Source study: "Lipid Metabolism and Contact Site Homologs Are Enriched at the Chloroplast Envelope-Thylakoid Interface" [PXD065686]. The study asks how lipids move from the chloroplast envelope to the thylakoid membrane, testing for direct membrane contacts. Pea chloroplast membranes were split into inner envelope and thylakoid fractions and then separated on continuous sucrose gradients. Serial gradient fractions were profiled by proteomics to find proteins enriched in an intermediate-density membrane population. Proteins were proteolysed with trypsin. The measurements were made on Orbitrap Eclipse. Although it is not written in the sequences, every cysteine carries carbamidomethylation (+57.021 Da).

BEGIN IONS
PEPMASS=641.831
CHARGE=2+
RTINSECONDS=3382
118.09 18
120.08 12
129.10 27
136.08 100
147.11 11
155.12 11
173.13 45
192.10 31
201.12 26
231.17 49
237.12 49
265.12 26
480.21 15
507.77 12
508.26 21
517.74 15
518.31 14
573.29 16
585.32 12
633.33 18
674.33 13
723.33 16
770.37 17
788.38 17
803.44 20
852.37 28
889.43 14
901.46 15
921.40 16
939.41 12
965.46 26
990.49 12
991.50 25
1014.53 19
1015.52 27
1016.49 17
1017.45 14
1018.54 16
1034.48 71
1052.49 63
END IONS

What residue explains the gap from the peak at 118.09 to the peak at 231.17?
They sit 113.08 apart, and that matches leucine or isoleucine (L/I) (residue mass 113.08).

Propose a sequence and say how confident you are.
YTNTKDELSLV, 99%

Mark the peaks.
y(1)	118.09
imm. Y	136.08
int(LS-CO)	173.13
int(LS)	201.12
y(2)	231.17
a(2)	237.12
b(2)	265.12
b(4)	480.21
b(9)-H2O²⁺	517.74
b(6)	723.33
y(7)	803.44
b(7)	852.37
b(8)	965.46
y(9)	1018.54
b(9)-H2O	1034.48
b(9)	1052.49

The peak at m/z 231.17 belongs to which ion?
The ion y(2) accounts for m/z 231.17: the last 2 residues (LV), charge 1+.

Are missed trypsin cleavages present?
1, C-terminal to K5.

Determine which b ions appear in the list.
b2, b4, b6, b7, b8 and b9.

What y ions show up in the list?
y1, y2, y7 and y9.